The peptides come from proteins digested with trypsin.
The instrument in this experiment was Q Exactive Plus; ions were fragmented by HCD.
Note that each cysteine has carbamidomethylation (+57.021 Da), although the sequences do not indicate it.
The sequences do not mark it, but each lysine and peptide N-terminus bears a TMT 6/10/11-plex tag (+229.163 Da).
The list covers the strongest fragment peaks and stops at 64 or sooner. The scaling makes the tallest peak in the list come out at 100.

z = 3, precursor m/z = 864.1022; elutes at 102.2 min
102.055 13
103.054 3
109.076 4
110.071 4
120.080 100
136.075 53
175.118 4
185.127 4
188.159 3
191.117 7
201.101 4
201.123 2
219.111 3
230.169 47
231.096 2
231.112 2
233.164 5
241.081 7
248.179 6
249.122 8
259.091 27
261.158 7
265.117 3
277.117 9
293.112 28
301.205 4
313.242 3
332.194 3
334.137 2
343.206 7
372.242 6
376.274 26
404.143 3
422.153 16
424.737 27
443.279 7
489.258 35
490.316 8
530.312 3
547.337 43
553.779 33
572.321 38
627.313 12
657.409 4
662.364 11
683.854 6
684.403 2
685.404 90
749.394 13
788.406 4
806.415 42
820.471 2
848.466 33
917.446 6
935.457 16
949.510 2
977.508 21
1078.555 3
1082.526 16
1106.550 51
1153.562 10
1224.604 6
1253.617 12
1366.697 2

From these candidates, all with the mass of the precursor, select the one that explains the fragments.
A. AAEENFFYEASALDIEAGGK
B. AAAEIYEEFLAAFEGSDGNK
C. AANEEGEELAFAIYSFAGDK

Candidate B. The b and y ion matches total 4 for A, 20 for B and 3 for C.

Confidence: secure, 99%
Peak labels: 102.055 imm E | 120.080 imm F | 136.075 imm Y | 185.127 internal-LA | 191.117 internal-AF-CO | 219.111 internal-AF | 230.169 tag ion | 231.096 internal-EE-CO | 233.164 internal-FL-CO | 241.081 internal-EE-H2O | 249.122 internal-EF-CO | 259.091 internal-EE | 261.158 internal-FL | 265.117 internal-YE-CO | 277.117 internal-EF | 293.112 internal-YE | 301.205 b1 | 332.194 internal-FLA | 334.137 internal-FEG | 372.242 b2 | 376.274 y1 | 404.143 internal-YEE-H2O | 422.153 internal-YEE | 443.279 b3 | 490.316 y2 | 530.312 y3-NH3 | 547.337 y3 | 572.321 b4 | 657.409 a5 | 662.364 y4 | 685.404 b5 | 749.394 y5 | 788.406 y6-H2O | 806.415 y6 | 820.471 a6 | 848.466 b6 | 917.446 y7-H2O | 935.457 y7 | 949.510 a7 | 977.508 b7 | 1078.555 a8 | 1082.526 y8 | 1106.550 b8 | 1153.562 y9 | 1224.604 y10 | 1253.617 b9 | 1366.697 b10